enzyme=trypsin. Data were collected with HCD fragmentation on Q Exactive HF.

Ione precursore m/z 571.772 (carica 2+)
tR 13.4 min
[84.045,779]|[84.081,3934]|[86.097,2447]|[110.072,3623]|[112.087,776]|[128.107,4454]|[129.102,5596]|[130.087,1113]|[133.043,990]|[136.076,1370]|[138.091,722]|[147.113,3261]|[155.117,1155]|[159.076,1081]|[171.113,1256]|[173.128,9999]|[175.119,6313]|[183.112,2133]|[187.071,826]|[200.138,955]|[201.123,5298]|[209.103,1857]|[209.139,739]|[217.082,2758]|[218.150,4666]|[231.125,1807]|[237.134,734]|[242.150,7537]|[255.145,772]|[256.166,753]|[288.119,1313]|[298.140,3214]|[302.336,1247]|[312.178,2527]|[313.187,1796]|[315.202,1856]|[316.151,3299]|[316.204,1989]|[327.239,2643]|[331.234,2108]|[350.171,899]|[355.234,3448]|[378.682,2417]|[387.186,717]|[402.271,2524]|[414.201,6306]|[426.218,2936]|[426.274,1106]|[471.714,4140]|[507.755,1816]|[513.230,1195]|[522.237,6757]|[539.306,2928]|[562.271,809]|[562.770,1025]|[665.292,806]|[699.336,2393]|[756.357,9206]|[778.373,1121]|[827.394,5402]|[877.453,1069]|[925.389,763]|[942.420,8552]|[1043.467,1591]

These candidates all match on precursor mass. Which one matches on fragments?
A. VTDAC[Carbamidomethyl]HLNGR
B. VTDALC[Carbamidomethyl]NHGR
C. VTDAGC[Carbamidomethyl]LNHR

Best fit: C
For the b and y ions, the match counts are 12 for A, 12 for B and 17 for C.

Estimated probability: 99%
Fragment ions: y1 at 175.119, y2 at 312.178, y3 at 426.218, y4 at 539.306, y5 at 699.336, y5++ at 350.171, y6 at 756.357, y6++ at 378.682, y7 at 827.394, y7++ at 414.201, y8 at 942.420, y8++ at 471.714, y9 at 1043.467, y9++ at 522.237, b2 at 201.123, b3 at 316.151, b4 at 387.186, y8-NH3 at 925.389, y9-H2O++ at 513.230, b2-H2O at 183.112, b3-H2O at 298.140, a2 at 173.128, precursor-H2O++ at 562.770, internal-DA-CO at 159.076, internal-DA at 187.071, internal-TD at 217.082, internal-TDA at 288.119, imm. L/I at 86.097, imm. H at 110.072, imm. R-NH3 at 112.087, imm. C(cam) at 133.043